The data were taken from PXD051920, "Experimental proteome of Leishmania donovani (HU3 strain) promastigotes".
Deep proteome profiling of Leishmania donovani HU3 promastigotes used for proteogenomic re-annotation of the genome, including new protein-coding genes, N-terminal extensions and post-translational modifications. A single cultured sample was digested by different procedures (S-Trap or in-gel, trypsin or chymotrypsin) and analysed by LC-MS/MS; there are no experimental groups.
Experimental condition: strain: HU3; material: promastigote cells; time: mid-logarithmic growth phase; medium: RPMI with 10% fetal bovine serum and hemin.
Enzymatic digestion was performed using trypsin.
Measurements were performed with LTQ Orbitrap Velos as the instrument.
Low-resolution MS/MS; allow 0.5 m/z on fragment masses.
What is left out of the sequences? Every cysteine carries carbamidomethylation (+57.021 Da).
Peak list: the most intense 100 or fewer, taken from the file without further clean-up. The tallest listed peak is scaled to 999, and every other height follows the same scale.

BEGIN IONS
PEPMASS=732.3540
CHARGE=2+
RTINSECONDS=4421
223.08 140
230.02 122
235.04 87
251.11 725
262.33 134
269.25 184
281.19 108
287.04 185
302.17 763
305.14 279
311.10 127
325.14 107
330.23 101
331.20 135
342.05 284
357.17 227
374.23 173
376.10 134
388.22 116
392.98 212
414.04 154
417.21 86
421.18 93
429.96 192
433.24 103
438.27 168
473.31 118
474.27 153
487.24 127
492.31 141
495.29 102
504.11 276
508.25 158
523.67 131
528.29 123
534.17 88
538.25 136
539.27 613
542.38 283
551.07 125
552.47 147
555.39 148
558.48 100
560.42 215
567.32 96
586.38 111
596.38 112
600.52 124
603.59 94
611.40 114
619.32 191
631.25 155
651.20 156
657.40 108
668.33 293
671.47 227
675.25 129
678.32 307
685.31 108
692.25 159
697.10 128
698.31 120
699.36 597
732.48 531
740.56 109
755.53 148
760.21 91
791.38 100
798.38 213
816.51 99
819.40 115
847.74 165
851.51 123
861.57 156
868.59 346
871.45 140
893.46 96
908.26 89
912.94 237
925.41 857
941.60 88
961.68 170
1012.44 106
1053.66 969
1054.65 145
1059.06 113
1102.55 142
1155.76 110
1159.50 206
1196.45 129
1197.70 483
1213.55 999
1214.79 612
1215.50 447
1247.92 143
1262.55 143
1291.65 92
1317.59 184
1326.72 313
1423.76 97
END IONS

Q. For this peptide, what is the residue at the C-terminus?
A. Lysine, i.e. K.

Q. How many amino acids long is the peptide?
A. Peptide length = 13 residues.

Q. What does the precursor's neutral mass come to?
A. 1462.693 Da, found by subtracting 1.00728 from the m/z and multiplying the difference by 2.

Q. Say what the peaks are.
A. {"305.14": "y3 +TGK", "376.10": "y4 +A", "539.27": "y5 +Y", "868.59": "y8 +LTD", "1053.66": "y10 +GQ", "1213.55": "y11 +C", "1326.72": "y12 +L", "251.11": "b2 +HL", "596.38": "b5 +CGQ", "925.41": "b8 +LTD", "1159.50": "b10 +YA", "1317.59": "b12 +TG", "223.08": "a2", "1054.65": "y10 iso1"}

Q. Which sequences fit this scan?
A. HLCGQLTDYATGK (firm)

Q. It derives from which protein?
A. Uncharacterized protein (LDBPK_365330, E9BUP1), residues 887 to 899 (other genes whose proteins hold it: 4).

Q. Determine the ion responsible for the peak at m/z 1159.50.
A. m/z 1159.50 is b10: the first 10 residues (HLCGQLTDYA), charge 1+.